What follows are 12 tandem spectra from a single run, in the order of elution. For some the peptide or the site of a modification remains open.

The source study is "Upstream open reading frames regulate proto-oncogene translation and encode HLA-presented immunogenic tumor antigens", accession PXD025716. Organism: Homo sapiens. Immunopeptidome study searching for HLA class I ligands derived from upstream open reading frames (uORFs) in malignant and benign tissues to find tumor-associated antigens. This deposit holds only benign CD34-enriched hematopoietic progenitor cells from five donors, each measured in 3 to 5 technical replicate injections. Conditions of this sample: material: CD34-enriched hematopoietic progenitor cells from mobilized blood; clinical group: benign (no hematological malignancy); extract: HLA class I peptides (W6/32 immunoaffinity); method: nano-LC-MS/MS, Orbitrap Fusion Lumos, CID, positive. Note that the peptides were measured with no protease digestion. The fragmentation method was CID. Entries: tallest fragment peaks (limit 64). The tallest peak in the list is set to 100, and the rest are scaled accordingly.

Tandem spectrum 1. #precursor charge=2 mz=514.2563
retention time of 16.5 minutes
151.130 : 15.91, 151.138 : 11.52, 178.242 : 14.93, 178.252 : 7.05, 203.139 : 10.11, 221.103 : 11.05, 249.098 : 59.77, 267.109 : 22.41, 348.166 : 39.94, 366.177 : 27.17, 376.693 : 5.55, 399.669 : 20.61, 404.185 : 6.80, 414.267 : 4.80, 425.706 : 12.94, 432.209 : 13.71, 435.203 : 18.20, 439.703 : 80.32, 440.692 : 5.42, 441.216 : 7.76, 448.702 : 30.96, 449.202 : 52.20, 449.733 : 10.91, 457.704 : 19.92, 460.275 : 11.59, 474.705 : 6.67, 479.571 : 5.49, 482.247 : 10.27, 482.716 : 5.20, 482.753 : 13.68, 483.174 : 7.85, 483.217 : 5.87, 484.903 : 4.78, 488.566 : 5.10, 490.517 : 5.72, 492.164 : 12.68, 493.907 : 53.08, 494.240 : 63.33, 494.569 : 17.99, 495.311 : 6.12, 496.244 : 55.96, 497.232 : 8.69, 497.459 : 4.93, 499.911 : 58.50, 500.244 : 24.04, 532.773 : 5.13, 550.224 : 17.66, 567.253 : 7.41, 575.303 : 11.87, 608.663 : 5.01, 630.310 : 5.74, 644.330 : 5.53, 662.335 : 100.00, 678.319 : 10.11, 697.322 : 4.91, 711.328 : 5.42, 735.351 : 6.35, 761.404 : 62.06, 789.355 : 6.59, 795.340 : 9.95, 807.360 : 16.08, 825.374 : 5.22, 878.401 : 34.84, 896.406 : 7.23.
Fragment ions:
  203.139 y2
  460.275 y4
  575.303 y5
  662.335 y6
  761.404 y7
  449.733 y8^2
  267.109 b2
  366.177 b3
  825.374 b7
  896.406 b8
  644.330 y6-H2O
  249.098 b2-H2O
  348.166 b3-H2O
  550.224 b5-H2O
  678.319 b6-H2O
  807.360 b7-H2O
  404.185 b7-H2O^2
  878.401 b8-H2O
  439.703 b8-H2O^2
Peptide matches:
1. EHVSDKEAL | 99%
PTMs: none
Taxon: Homo sapiens
Stretches of unproven order: K6-E7

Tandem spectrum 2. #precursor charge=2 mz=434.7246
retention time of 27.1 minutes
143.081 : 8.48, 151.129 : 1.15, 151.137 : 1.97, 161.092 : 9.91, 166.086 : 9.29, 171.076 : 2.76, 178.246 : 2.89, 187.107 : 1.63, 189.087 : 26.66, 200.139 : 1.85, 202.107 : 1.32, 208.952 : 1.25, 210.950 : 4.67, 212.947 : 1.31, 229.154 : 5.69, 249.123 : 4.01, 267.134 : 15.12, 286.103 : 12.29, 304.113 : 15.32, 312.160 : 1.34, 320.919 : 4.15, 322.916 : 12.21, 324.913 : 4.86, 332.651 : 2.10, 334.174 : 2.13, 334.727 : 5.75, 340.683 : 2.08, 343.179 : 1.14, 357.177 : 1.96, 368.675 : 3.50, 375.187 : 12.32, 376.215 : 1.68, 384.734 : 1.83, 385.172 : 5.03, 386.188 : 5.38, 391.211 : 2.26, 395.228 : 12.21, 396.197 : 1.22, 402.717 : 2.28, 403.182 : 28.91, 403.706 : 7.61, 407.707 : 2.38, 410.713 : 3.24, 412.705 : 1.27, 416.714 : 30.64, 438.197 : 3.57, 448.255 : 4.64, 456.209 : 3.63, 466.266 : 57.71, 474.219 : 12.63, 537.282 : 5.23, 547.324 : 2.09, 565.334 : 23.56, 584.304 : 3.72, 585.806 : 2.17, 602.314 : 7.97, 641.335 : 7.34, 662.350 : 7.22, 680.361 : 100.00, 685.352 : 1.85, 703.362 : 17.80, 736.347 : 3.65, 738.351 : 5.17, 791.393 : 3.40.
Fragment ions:
  166.086 y1
  267.134 y2
  395.228 y3
  466.266 y4
  565.334 y5
  680.361 y6
  340.683 y6^2
  391.211 y7^2
  189.087 b2
  304.113 b3
  403.182 b4
  474.219 b5
  602.314 b6
  703.362 b7
  249.123 y2-H2O
  448.255 y4-H2O
  547.324 y5-H2O
  662.350 y6-H2O
  171.076 b2-H2O
  286.103 b3-H2O
  385.172 b4-H2O
  456.209 b5-H2O
  584.304 b6-H2O
  685.352 b7-H2O
  343.179 b7-H2O^2
  161.092 a2
  375.187 a4
  200.139 AK internal
Peptide matches:
1. STDVAKTF | 99%
PTMs: none
Taxon: Homo sapiens
Stretches of unproven order: none

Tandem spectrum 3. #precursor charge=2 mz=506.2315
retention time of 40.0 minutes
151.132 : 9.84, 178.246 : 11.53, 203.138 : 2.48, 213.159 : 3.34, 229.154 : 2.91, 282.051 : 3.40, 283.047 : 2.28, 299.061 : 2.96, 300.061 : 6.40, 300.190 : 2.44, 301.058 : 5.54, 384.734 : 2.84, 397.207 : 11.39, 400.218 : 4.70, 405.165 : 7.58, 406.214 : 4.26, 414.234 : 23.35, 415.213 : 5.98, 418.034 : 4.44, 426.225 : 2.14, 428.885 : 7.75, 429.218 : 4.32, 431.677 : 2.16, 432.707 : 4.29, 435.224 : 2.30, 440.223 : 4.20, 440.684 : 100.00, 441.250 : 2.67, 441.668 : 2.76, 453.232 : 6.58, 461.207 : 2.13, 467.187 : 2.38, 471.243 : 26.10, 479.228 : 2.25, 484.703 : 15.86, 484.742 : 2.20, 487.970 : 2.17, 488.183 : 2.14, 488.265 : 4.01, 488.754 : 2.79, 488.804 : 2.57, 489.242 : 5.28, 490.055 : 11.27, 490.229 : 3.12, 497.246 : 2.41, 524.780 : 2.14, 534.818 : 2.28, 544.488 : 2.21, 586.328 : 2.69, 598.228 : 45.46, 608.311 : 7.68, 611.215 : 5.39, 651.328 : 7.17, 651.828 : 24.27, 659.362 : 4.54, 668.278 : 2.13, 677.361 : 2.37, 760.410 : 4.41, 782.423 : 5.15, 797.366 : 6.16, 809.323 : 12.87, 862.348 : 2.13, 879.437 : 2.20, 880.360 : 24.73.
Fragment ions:
  203.138 y2
  414.234 y4
  467.187 b4
  598.228 b5
  809.323 b7
  405.165 b7^2
  880.360 b8
  440.684 b8^2
  397.207 y4-NH3
  862.348 b8-H2O
  431.677 b8-H2O^2
Peptide matches:
1. HVDDMPNAL | 98%
PTMs: none
Taxon: Homo sapiens
Stretches of unproven order: H1-D4, P6-N7

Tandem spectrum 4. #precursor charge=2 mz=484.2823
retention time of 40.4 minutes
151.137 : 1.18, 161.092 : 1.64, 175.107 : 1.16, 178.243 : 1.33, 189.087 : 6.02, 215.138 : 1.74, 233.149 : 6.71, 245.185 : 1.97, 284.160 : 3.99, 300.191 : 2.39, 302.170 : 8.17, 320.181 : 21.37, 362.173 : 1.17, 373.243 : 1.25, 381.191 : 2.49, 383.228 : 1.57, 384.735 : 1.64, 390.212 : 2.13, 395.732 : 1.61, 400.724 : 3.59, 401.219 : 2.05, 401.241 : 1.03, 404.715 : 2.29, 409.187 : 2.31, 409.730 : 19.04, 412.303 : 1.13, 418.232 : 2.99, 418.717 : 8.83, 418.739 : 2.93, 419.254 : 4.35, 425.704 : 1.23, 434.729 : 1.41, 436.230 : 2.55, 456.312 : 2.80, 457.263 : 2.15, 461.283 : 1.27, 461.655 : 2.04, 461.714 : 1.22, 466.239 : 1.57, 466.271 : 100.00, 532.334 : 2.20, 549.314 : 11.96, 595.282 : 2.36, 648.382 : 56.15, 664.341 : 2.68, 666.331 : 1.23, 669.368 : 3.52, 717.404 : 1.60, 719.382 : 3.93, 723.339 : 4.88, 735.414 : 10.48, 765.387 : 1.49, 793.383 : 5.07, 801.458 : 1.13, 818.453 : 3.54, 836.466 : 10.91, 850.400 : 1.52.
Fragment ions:
  233.149 y2
  320.181 y3
  419.254 y4
  532.334 y5
  436.230 b4
  549.314 b5
  648.382 b6
  735.414 b7
  836.466 b8
  418.739 b8^2
  215.138 y2-H2O
  302.170 y3-H2O
  401.241 y4-H2O
  717.404 b7-H2O
  818.453 b8-H2O
  409.730 b8-H2O^2
  161.092 ST-CO internal
  189.087 ST internal
  300.191 IVS internal
Peptide matches:
1. VHAQIVSTL | 99%
PTMs: none
Taxon: Homo sapiens
Stretches of unproven order: V1-Q4

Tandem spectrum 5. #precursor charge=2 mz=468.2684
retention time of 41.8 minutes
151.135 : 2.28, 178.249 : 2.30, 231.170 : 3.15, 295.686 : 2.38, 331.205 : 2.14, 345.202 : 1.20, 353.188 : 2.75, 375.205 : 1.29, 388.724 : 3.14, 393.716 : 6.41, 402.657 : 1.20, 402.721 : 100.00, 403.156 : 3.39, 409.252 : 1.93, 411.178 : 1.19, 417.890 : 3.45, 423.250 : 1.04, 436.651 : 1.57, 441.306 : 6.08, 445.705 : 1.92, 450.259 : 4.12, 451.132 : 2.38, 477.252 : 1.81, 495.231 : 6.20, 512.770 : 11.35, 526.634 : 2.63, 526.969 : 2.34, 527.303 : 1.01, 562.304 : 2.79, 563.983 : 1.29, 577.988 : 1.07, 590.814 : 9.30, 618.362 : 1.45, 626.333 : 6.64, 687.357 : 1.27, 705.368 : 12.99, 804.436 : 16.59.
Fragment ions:
  231.170 y2
  441.306 y4
  495.231 b5
  705.368 b7
  353.188 b7^2
  804.436 b8
  402.721 b8^2
  687.357 b7-H2O
  393.716 b8-H2O^2
Peptide matches:
1. HQGATPLVL | 85%
2. anything else | 15%
PTMs: none
Taxon: Homo sapiens
Stretches of unproven order: H1-T5, P6-L7

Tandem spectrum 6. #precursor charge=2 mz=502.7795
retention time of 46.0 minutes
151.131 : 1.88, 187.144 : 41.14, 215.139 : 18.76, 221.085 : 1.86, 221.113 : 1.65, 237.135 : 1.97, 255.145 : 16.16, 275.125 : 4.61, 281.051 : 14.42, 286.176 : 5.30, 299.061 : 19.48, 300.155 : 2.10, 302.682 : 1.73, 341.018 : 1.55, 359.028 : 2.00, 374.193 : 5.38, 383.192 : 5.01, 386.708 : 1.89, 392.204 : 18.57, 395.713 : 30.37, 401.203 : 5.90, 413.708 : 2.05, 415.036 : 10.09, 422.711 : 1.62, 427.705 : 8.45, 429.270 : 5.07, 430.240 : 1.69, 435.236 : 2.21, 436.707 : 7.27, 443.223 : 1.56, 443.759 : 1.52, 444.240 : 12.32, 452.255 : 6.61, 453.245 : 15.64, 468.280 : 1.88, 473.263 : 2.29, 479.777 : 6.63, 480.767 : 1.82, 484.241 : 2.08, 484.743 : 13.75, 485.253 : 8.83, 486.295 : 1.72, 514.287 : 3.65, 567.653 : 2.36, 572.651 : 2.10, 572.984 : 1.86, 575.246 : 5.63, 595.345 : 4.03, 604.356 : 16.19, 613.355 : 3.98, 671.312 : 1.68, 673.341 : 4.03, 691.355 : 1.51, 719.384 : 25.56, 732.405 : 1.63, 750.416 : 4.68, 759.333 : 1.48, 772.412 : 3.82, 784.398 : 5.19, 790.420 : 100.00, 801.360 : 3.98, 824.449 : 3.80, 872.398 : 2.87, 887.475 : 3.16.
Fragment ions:
  255.145 y2
  392.204 y3
  604.356 y5
  302.682 y5^2
  719.384 y6
  790.420 y7
  395.713 y7^2
  452.255 y8^2
  215.139 b2
  286.176 b3
  401.203 b4
  514.287 b5
  613.355 b6
  750.416 b7
  887.475 b8
  444.240 b8^2
  237.135 y2-H2O
  374.193 y3-H2O
  473.263 y4-H2O
  772.412 y7-H2O
  386.708 y7-H2O^2
  383.192 b4-H2O
  595.345 b6-H2O
  732.405 b7-H2O
  435.236 b8-H2O^2
  187.144 a2
  486.295 a5
  275.125 HH internal
  300.155 LAD internal
Peptide matches:
1. TLADLVHHV | 99%
PTMs: none
Taxon: Homo sapiens
Stretches of unproven order: none

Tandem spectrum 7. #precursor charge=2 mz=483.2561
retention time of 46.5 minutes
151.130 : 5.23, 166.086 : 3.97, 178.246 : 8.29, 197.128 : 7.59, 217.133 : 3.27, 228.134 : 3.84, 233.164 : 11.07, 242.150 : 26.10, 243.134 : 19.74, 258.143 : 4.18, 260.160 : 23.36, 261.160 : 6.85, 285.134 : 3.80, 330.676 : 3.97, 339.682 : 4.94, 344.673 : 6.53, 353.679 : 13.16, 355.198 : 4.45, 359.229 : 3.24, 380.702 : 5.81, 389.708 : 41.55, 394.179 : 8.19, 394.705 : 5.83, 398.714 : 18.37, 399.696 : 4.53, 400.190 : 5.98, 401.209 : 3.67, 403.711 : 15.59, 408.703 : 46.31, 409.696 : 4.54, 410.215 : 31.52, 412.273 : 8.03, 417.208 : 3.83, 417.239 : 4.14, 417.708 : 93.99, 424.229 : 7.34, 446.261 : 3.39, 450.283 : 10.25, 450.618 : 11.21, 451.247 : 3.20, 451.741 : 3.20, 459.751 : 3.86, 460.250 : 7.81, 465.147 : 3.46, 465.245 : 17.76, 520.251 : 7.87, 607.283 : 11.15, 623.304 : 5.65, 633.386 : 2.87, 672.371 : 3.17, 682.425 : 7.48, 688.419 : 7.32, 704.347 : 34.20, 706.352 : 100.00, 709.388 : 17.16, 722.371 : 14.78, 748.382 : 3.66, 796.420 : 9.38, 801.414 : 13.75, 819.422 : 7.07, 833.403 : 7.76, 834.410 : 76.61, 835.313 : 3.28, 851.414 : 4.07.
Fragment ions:
  260.160 y2
  359.229 y3
  446.261 y4
  520.251 b4
  607.283 b5
  706.352 b6
  353.679 b6^2
  834.410 b7
  417.708 b7^2
  242.150 y2-H2O
  243.134 y2-NH3
  344.673 b6-H2O^2
  408.703 b7-H2O^2
  228.134 VQ internal
Peptide matches:
1. TRDFSVQI | 98%
PTMs: none
Taxon: Homo sapiens
Stretches of unproven order: T1-F4

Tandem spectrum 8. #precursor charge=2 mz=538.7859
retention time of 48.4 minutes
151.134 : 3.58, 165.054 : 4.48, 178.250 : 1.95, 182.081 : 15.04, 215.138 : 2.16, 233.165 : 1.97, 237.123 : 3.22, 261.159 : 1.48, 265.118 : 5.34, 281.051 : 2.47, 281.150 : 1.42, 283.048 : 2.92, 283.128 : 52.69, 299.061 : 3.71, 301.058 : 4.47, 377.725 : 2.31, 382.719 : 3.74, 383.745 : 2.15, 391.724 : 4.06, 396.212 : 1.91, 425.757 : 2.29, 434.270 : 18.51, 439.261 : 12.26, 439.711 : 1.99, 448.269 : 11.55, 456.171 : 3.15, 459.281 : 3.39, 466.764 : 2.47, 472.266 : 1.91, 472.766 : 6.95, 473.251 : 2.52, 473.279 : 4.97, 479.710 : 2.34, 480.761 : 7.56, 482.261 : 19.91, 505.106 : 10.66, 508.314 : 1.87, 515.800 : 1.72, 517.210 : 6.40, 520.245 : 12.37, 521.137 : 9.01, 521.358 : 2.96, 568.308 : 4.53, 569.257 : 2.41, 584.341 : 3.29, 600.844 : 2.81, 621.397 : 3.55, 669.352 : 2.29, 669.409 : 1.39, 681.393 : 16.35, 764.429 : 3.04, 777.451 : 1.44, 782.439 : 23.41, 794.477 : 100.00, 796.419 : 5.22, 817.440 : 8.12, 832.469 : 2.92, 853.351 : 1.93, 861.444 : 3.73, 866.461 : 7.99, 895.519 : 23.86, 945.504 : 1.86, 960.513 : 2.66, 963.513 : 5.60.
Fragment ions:
  182.081 y1
  281.150 y2
  508.314 y4
  621.397 y5
  456.171 b4
  569.257 b5
  796.419 b7
  472.266 y8-H2O^2
Peptide matches:
1. DPNEIKVVY | 90%
PTMs: none
Taxon: Homo sapiens
Stretches of unproven order: D1-E4, K6-V7
Likely interfering peptide: LPKNDLITY (2+), giving y2 283.128, y3 396.212, b5 568.308, b6 681.393, b7 794.477, y7 866.461, b8 895.519, y8 963.513

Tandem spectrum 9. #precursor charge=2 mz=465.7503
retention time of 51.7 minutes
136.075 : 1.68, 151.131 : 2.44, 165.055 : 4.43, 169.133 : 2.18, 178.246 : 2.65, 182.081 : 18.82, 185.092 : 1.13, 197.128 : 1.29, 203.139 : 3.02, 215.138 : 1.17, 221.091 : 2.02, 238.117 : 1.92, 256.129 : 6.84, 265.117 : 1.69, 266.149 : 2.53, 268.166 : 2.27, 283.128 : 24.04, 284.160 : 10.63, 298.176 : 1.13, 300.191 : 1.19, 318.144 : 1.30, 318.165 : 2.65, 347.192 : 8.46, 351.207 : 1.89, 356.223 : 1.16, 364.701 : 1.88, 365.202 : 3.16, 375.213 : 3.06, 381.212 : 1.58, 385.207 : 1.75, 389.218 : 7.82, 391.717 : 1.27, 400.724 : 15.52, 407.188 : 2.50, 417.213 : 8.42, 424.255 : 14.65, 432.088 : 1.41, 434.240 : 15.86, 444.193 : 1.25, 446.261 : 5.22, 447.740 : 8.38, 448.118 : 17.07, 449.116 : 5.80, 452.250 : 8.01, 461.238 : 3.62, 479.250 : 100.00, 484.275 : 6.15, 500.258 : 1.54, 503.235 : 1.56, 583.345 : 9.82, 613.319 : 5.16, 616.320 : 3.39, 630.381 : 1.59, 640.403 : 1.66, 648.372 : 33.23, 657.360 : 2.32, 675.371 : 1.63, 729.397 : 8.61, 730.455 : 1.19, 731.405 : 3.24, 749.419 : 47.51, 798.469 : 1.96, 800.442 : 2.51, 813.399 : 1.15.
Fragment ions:
  182.081 y1
  479.250 y4
  185.092 b2
  452.250 b5
  749.419 b8
  461.238 y4-H2O
  434.240 b5-H2O
  731.405 b8-H2O
  424.255 a5
  169.133 VP-CO internal
  197.128 VP internal
  238.117 SPA-H2O internal
  256.129 SPA internal
  266.149 VPS-H2O internal
  268.166 PAV internal
  284.160 VPS internal
  298.176 PSI internal
  136.075 immonium Y
Peptide matches:
1. PSPAVPSIY | 45%
2. PSAPVPSIY | 40%
3. anything else | 15%
Likely interfering peptide: VVDAVVTQV (2+), giving y3 347.192, b4 385.207, y4 446.261, b5 484.275, b6 583.345

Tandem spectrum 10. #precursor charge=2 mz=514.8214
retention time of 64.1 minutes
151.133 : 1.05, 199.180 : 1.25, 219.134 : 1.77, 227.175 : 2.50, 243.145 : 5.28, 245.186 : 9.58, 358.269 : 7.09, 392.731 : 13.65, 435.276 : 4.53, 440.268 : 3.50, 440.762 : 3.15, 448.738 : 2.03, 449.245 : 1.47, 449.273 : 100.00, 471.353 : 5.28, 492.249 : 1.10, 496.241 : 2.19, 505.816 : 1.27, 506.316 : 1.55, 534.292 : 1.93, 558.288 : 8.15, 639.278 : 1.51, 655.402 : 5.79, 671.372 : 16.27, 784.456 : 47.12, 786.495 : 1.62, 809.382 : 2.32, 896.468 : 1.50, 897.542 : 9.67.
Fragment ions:
  245.186 y2
  358.269 y3
  471.353 y4
  786.495 y7
  243.145 b2
  558.288 b5
  671.372 b6
  784.456 b7
  392.731 b7^2
  897.542 b8
  449.273 b8^2
  227.175 y2-H2O
  440.268 b8-H2O^2
  440.762 b8-NH3^2
  505.816 precursor-H2O^2
  506.316 precursor-H2O^2 isotope
Peptide matches:
1. NKTDVILIL | 99%
PTMs: none
Taxon: Homo sapiens
Stretches of unproven order: N1-K2, T3-V5

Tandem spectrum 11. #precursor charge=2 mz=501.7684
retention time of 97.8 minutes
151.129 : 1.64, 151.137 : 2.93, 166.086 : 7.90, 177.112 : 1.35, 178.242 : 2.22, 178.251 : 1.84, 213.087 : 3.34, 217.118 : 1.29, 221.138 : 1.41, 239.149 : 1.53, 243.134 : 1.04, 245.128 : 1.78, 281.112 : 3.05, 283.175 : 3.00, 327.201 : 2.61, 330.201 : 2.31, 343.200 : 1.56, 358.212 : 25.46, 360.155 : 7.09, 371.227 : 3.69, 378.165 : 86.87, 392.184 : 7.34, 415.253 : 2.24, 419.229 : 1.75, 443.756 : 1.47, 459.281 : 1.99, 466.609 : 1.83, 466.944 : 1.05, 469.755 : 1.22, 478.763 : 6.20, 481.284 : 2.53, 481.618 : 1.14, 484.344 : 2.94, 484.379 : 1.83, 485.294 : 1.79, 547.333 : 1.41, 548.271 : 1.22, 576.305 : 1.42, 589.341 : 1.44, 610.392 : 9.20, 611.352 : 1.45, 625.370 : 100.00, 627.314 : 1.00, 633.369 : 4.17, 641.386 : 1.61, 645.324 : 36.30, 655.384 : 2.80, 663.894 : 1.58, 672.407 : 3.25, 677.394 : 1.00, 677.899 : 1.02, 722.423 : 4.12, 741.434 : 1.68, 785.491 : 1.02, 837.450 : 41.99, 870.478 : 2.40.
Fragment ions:
  166.086 y1
  281.112 y2
  378.165 y3
  548.271 y5
  645.324 y6
  245.128 b2
  358.212 b3
  625.370 b6
  722.423 b7
  837.450 b8
  360.155 y3-H2O
  627.314 y6-H2O
  213.087 PD internal
Peptide matches:
1. FPLPGLPDF | 99%
PTMs: none
Taxon: Homo sapiens
Stretches of unproven order: F1-P2, G5-L6

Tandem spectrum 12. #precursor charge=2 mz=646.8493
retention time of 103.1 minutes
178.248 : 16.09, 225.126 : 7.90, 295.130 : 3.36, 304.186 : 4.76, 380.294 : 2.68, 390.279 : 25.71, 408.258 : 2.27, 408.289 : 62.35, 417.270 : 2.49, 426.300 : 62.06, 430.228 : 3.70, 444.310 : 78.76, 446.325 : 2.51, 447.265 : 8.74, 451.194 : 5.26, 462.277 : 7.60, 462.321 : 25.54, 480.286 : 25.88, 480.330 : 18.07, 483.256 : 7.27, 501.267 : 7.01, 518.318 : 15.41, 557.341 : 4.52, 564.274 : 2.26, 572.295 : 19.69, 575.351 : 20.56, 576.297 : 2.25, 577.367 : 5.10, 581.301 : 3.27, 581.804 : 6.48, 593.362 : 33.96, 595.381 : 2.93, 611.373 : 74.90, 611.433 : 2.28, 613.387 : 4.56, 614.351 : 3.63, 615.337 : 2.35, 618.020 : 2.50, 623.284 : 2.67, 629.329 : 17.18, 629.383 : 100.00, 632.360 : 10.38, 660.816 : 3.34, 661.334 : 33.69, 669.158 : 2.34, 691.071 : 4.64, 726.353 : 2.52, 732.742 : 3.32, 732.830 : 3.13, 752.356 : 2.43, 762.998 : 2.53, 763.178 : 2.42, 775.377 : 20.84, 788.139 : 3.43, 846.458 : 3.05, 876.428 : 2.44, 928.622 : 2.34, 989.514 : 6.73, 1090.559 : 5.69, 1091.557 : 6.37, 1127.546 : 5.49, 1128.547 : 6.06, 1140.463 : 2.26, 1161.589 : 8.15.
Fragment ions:
  304.186 y3
  417.270 y4
  518.318 y5
  632.360 y6
  846.458 y8
  661.334 b5
  775.377 b6
  876.428 b7
  989.514 b8
  1090.559 b9
  1161.589 b10
  614.351 y6-H2O
  615.337 y6-NH3
  1091.557 b9 isotope
Peptide matches:
1. FLWDVNTLTAL | 90%
PTMs: none
Taxon: Homo sapiens
Stretches of unproven order: F1-W3, D4-V5